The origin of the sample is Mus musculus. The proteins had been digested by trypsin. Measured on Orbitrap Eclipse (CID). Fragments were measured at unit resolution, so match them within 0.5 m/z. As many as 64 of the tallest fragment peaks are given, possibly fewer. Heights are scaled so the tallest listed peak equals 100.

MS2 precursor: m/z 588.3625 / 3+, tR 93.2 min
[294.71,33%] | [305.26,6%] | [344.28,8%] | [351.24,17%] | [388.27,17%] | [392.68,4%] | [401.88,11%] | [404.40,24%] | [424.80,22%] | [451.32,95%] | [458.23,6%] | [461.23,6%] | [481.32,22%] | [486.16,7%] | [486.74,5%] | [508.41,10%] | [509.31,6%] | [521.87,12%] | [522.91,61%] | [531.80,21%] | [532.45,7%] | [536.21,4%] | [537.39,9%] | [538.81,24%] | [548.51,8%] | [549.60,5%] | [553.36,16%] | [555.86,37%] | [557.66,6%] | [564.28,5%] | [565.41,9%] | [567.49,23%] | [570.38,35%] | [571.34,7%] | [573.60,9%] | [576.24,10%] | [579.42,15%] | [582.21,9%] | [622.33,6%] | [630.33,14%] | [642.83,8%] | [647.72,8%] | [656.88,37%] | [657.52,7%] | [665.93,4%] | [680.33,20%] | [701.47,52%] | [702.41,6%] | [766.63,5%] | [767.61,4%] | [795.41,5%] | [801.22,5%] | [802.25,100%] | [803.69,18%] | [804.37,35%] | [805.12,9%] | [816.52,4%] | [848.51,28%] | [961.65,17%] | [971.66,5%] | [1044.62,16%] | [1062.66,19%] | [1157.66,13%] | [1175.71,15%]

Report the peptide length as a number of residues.
Residues: 10.

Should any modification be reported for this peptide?
Yes, specifically a TMTpro tag on the N-terminus and a TMTpro tag on K10.

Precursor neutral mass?
Mass (neutral) 1762.066 Da, computed as (m/z − 1.00728) × 3.

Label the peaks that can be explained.
y1 451.32
y2^2+ 294.71
y4^2+ 401.88
y5^2+ 458.23
y7^2+ 567.49
y9^2+ 680.33
b1 404.40
b3 630.33
b5 848.51
b5^2+ 424.80
b6 961.65
b6^2+ 481.32
b8 1175.71
b9^2+ 656.88
y2-H2O 570.38
b8-H2O 1157.66
b8-H2O^2+ 579.42
y3^2+ or b4^2+ 351.24
b7-H2O^2+ or y6-H2O^2+ 522.91
b7^2+ or y6^2+ 531.80
y3 or b4 701.47
b7-H2O or y6-H2O 1044.62
y6 or b7 1062.66

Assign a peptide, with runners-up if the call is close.
#1 (+304.21)-VPEAFLTLHK(+304.21) - almost certain

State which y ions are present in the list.
y1, y2, y4, y5, y7 and y9.

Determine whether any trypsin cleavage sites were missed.
None were missed.

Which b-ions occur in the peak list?
b1, b3, b5, b6, b8 and b9.

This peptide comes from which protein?
Alpha-ketoglutarate-dependent dioxygenase FTO (Fto, Q8BGW1), residues 65 to 74.